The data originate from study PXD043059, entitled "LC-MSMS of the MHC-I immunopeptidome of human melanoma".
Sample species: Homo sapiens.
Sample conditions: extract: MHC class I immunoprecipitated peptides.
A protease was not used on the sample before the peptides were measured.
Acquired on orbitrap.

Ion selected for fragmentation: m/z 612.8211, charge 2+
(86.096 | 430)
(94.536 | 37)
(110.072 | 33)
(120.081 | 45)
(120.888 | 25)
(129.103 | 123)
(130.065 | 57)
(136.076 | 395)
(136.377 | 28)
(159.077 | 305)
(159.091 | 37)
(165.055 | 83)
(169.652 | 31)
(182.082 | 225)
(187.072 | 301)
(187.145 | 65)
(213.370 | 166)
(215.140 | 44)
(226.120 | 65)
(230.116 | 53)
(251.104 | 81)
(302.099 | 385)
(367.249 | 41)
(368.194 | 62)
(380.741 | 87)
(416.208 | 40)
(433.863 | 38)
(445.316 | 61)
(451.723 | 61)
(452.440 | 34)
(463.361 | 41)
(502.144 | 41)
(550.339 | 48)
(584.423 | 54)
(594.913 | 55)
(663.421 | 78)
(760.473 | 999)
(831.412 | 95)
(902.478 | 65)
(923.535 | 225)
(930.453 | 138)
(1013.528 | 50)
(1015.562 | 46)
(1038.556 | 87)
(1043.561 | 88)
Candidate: DADYPLRVLY, probability 0.99
Molecular formula: C57H85N13O17
Error: +7.4 ppm
Intensity explained: 74%
From protein: Density-regulated protein (DENR, O43583)
Position in protein: 24-33
Species: Homo sapiens
Measured neutral mass: 1223.628 Da
Stretches of unproven order: D1-A2
Assigned peaks: 86.096 [immonium L/I], 136.076 [immonium Y], 159.077 [a(2)], 182.082 [y(1)], 187.072 [b(2)], 302.099 [b(3)], 367.249 [int PLR], 380.741 [y(6)^2], 416.208 [b(7)^2], 550.339 [y(4)], 663.421 [y(5)], 760.473 [y(6)], 831.412 [b(7)], 902.478 [a(8)], 923.535 [y(7)], 930.453 [b(8)], 1015.562 [a(9)], 1038.556 [y(8)], 1043.561 [b(9)]